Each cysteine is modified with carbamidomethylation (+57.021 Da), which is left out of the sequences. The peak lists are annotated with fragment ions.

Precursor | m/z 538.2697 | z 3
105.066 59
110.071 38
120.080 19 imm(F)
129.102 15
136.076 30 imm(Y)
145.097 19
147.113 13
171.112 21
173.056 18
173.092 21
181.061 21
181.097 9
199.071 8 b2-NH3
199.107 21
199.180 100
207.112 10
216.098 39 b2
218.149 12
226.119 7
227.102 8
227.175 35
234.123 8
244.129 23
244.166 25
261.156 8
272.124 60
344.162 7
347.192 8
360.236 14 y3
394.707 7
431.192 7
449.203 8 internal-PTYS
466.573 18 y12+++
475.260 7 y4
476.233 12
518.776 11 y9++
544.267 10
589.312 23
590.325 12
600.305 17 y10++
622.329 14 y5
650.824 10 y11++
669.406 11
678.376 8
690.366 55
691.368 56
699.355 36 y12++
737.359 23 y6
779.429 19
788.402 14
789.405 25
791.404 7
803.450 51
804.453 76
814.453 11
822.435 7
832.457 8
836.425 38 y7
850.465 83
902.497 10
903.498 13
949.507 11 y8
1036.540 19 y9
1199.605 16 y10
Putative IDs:
1. SQPTYSIVDFDKGR (99%)
Chemical formula: C71H109N19O24; Calculated mass: 1611.7893 Da; Precursor error: -1.2 ppm; Matched intensity: 24%; Bonds covered: 10 of 13; Residues whose order the peaks leave open: S1-Q2, K12-R14

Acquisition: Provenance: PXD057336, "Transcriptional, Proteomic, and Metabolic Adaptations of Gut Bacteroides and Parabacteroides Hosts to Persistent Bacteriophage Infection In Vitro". Cleavage enzyme: trypsin. Mass spectrometer Orbitrap Exploris 480, fragmentation HCD.